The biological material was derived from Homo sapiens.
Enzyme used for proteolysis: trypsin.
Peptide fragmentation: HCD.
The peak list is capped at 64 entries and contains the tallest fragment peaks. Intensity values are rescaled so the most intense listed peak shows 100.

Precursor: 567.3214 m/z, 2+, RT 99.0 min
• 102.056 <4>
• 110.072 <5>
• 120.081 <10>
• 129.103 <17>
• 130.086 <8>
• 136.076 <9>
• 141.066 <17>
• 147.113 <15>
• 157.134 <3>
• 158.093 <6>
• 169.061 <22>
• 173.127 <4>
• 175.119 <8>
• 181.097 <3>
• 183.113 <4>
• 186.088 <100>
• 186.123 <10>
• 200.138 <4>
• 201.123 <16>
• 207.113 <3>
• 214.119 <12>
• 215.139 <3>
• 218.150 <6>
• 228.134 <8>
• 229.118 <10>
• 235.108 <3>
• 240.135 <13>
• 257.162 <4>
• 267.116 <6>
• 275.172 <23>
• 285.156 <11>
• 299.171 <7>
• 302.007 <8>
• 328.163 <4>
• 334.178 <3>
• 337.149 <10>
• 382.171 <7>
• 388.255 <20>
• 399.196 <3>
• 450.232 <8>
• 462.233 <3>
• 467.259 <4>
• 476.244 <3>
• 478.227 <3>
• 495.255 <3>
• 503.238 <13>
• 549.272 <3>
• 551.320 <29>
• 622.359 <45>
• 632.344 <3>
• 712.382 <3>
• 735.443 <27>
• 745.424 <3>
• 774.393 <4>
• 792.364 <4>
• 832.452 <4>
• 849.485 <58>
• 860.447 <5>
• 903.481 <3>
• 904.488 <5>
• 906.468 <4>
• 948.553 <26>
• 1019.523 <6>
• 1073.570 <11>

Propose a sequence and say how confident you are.
ANVNLAYLGAK (very high)

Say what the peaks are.
129.103 y1-H2O, 130.086 y1-NH3, 136.076 Imm-Y, 147.113 y1, 158.093 a2, 169.061 b2-NH3, 186.088 b2, 186.123 int. NV-CO, 200.138 y2-H2O, 201.123 y2-NH3, 207.113 int. AY-CO, 214.119 int. NV, 218.150 y2, 228.134 int. NL, 235.108 int. AY, 257.162 a3, 275.172 y3, 285.156 b3, 299.171 int. NLA, 328.163 int. NVN, 334.178 int. YLG, 382.171 b4-NH3, 388.255 y4, 399.196 b4, 462.233 int. NLAY, 495.255 b5-NH3, 551.320 y5, 622.359 y6, 735.443 y7, 832.452 y8-NH3, 849.485 y8, 948.553 y9

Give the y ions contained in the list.
y1, y2, y3, y4, y5, y6, y7, y8 and y9.